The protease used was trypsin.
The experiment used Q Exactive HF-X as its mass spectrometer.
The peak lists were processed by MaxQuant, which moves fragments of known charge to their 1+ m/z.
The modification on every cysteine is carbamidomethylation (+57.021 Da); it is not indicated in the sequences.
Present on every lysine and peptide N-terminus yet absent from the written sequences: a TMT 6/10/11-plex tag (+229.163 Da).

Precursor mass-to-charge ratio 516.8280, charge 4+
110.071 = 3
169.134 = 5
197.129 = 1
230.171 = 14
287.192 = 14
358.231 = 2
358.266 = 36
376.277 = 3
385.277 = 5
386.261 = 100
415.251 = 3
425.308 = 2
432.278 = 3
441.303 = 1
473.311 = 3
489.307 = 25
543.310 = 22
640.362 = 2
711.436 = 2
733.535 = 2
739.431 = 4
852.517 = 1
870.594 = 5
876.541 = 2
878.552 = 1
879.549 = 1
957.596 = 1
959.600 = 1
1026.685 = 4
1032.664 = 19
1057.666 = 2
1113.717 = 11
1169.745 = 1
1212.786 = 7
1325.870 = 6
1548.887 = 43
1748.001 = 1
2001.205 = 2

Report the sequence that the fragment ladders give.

Precursor m/z 516.8280, charge 4+, neutral mass 2063.283 Da.

Series: y; read from: C-terminus; start: water plus a proton (19.018):
y1 376.277: +357.259 = K(+229.16)
y2 733.535: +357.258 = K(+229.16)
y3 870.594: +137.059 = H
y 1026.685: +156.091 = maybe R, or G + V; order not shown
y 1113.717: +87.032 = S
y 1212.786: +99.069 = V
y 1325.870: +113.084 = L/I
From the final y ion to the full peptide (MH+): 738.42 = a stretch that the mass alone does not identify

b series, N-terminal end first, starting from the mass of a proton (1.007):
b1 358.231: +357.224 = Q with the terminal +229.16
b2 415.251: +57.020 = G
b3 543.310: +128.059 = Q
b4 640.362: +97.052 = P
b5 739.431: +99.069 = V
b6 852.517: +113.086 = L/I

So far the sequence reads QGQPVLVS(156.091 Da)HKK, with masses in place of the unread parts. Each L may be isoleucine.

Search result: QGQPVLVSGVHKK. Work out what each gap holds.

GV weighs 156.090, for the gap of 156.091.
The whole peptide comes to 2063.282 Da, against 2063.283 measured.

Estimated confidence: 99%
Assigned peaks:
  376.28 y1 +K
  733.54 y2 +K
  870.59 y3 +H
  1026.69 y5 +GV
  1113.72 y6 +S
  1212.79 y7 +V
  1325.87 y8 +L
  358.23 b1 +Q
  415.25 b2 +G
  543.31 b3 +Q
  640.36 b4 +P
  739.43 b5 +V
  852.52 b6 +L
  358.27 y1-18
  711.44 a5
  110.07 immonium H
  230.17 cleaved tag